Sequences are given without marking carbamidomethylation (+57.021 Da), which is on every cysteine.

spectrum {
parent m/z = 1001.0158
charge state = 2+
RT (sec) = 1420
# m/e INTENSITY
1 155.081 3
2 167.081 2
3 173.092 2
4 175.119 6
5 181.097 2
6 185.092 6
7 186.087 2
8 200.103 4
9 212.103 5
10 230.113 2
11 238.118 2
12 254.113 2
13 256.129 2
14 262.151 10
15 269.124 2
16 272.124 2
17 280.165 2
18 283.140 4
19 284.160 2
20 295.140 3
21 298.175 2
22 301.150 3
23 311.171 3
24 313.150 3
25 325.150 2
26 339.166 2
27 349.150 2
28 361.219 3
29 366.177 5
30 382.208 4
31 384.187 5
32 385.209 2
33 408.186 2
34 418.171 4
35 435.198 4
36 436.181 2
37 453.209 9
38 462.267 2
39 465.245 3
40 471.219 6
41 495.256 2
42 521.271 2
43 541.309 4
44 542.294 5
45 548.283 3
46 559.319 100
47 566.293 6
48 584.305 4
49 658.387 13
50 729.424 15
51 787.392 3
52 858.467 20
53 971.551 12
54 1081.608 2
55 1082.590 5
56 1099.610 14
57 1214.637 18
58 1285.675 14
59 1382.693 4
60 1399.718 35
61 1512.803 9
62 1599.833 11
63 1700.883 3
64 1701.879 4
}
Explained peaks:
175.119 → y1
262.151 → y2
361.219 → y3
462.267 → y4
559.319 → y5
658.387 → y6
729.424 → y7
858.467 → y8
971.551 → y9
1099.610 → y10
1214.637 → y11
1285.675 → y12
1399.718 → y13
1512.803 → y14
1599.833 → y15
1700.883 → y16
200.103 → b3
301.150 → b4
787.392 → b9
541.309 → y5-H2O
542.294 → y5-NH3
1081.608 → y10-H2O
1082.590 → y10-NH3
1382.693 → y13-NH3
283.140 → b4-H2O
384.187 → b5-H2O
471.219 → b6-H2O
584.305 → b7-H2O
155.081 → AT-H2O internal
173.092 → AT internal
186.087 → NA internal
212.103 → GAT-H2O internal
230.113 → GAT internal
280.165 → VPT-H2O internal
298.175 → VPT internal
385.209 → PTVS internal
1701.879 → y16 iso1
Best candidate: AGATTSINADQIEAVPTVSR (confidence 0.99)
PTMs: none; Monoisotopic mass: 2000.0174 Da; Precursor mass error: -0.2 ppm; Share of listed intensity explained: 81%; Bond coverage: 17 of 19; Order not shown by the fragments: A1-A3

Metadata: Digestion protease: trypsin. Fragmentation by HCD; spectra measured on Q Exactive.